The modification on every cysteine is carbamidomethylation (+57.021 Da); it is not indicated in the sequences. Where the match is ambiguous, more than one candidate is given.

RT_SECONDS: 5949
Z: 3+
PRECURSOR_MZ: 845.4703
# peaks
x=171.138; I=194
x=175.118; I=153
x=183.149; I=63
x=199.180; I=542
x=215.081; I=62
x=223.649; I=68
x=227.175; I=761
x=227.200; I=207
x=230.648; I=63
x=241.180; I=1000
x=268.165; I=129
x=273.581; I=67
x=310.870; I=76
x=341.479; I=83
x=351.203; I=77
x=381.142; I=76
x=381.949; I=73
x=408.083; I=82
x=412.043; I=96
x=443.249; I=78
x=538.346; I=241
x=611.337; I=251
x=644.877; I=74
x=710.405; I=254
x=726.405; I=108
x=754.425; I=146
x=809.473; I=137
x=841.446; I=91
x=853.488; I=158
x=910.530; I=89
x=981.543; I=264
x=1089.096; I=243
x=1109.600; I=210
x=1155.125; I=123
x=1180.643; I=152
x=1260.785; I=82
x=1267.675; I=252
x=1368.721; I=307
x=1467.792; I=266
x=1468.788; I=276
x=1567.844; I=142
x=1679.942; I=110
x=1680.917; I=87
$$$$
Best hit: IIMPGLTELVVTSAQQVTDHLIR (99%)
Chemical formula: C112H192N30O34S
Calculated monoisotopic mass: 2533.3938 Da
Error: -1.9 ppm
Share of listed intensity explained: 58%
Backbone bonds with an ion: 13 of 22
Species: Drosophila melanogaster
Measured neutral mass: 2533.389 Da
Fragment annotation:
ion	m/z
y1	175.118
a2	199.180
b2	227.175
int. PGL	268.165
int. TELV	443.249
y4	538.346
int. PGLTEL	611.337
y20+++	726.405
y6	754.425
y7	853.488
y8	981.543
y20++	1089.096
y9	1109.600
y10	1180.643
y11	1267.675
y12	1368.721
y13	1467.792
y13 13C	1468.788
y15	1679.942

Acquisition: The biological source of the sample is Drosophila melanogaster. Experimental condition: material: ovary; genotype: transgenic Zucchini-TurboID; treatment: bait: Zucchini-TurboID; extract: streptavidin-enriched biotinylated peptides. Protease: trypsin. The mass spectrometer used was Orbitrap Eclipse, with HCD as the fragmentation method.